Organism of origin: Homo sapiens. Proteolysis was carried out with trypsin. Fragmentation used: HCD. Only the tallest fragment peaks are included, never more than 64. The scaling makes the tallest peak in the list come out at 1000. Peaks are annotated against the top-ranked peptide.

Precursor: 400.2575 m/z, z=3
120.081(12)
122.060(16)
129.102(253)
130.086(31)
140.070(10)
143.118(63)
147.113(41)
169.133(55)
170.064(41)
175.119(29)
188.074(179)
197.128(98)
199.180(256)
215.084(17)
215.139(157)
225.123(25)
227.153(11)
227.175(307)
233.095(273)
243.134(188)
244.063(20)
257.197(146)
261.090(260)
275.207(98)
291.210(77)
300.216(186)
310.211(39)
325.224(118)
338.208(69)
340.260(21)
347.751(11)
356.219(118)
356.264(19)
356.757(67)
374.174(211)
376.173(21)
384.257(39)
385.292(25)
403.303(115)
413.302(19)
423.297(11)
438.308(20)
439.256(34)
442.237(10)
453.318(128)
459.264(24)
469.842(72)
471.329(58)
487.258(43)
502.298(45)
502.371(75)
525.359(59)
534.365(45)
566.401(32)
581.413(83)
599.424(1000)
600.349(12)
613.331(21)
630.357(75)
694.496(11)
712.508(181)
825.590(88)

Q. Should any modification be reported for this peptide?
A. Negative.

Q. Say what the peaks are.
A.
| m/z | ion |
|---|---|
| 147.113 | y1 |
| 275.207 | y2 |
| 403.303 | y3 |
| 502.371 | y4 |
| 599.424 | y5 |
| 300.216 | y5++ |
| 712.508 | y6 |
| 356.757 | y6++ |
| 825.590 | y7 |
| 413.302 | y7++ |
| 469.842 | y8++ |
| 534.365 | y9++ |
| 261.090 | b2 |
| 374.174 | b3 |
| 487.258 | b4 |
| 129.102 | y1-H2O |
| 130.086 | y1-NH3 |
| 257.197 | y2-H2O |
| 385.292 | y3-H2O |
| 525.359 | y9-H2O++ |
| 233.095 | a2 |
| 459.264 | a4 |
| 169.133 | internal-PV-CO |
| 197.128 | internal-PV |
| 199.180 | internal-LL-CO |
| 215.139 | internal-EL-CO |
| 225.123 | internal-EL-H2O |
| 227.175 | internal-LL |
| 243.134 | internal-EL |
| 310.211 | internal-IPV |
| 325.224 | internal-PVK |
| 338.208 | internal-ELL-H2O |
| 340.260 | internal-LLI |
| 356.219 | internal-ELL |
| 356.264 | internal-VKK |
| 423.297 | internal-LIPV |
| 438.308 | internal-IPVK |
| 453.318 | internal-PVKK |

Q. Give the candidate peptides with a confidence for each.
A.
1. MELLIPVKKK (prob. 99%)

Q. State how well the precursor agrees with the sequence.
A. Referenced to the computed m/z of 400.2579, the error is -1.0 ppm.

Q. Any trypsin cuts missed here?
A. 2 found, after K8 and K9.

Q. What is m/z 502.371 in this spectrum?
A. m/z 502.371: y4, the last 4 residues (VKKK), charge 1+.